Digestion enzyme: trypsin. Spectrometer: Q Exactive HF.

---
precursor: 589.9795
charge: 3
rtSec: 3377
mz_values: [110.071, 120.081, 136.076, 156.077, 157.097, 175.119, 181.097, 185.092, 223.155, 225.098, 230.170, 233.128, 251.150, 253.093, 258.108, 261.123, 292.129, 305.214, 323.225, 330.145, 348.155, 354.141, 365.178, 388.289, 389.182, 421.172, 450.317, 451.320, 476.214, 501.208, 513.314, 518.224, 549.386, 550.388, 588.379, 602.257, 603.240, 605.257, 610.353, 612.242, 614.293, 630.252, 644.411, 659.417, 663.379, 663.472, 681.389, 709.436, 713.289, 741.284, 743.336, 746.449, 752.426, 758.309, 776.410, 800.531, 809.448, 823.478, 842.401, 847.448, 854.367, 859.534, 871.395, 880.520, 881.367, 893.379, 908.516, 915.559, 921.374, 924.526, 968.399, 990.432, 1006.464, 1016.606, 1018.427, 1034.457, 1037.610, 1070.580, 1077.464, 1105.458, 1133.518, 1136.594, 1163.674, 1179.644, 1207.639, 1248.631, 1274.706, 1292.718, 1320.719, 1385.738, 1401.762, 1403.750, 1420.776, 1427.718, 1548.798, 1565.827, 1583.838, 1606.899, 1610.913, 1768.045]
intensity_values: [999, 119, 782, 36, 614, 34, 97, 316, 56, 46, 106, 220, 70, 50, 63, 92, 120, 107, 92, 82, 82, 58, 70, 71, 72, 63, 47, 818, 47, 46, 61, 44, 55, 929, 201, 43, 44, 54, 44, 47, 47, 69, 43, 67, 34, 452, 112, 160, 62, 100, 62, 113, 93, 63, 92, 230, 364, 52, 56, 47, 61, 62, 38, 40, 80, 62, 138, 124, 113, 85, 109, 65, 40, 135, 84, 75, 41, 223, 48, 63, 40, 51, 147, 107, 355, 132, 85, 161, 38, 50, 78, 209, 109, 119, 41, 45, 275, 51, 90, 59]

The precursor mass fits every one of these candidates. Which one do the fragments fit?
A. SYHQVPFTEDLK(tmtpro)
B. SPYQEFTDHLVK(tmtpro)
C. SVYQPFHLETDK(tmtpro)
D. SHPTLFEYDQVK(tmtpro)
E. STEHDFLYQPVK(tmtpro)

The peptide is SPYQEFTDHLVK(tmtpro) (B).

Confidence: 0.99
Interpreted peaks: 451.320 y1, 550.388 y2, 663.472 y3, 800.531 y4, 915.559 y5, 1016.606 y6, 1163.674 y7, 1292.718 y8, 1420.776 y9, 1583.838 y10, 185.092 b2, 348.155 b3, 476.214 b4, 605.257 b5, 968.399 b8, 1105.458 b9, 1274.706 y8-H2O, 1403.750 y9-NH3, 1565.827 y10-H2O, 330.145 b3-H2O, 157.097 a2, 1077.464 a9, 223.155 internal HL-CO, 225.098 internal DH-CO, 233.128 internal PY-CO, 251.150 internal HL, 253.093 internal DH, 258.108 internal QE, 261.123 internal PY, 292.129 internal YQ, 354.141 internal TDH, 389.182 internal PYQ, 421.172 internal YQE, 501.208 internal FTDH, 518.224 internal PYQE, 110.071 immonium H, 120.081 immonium F, 136.076 immonium Y, 305.214 whole tag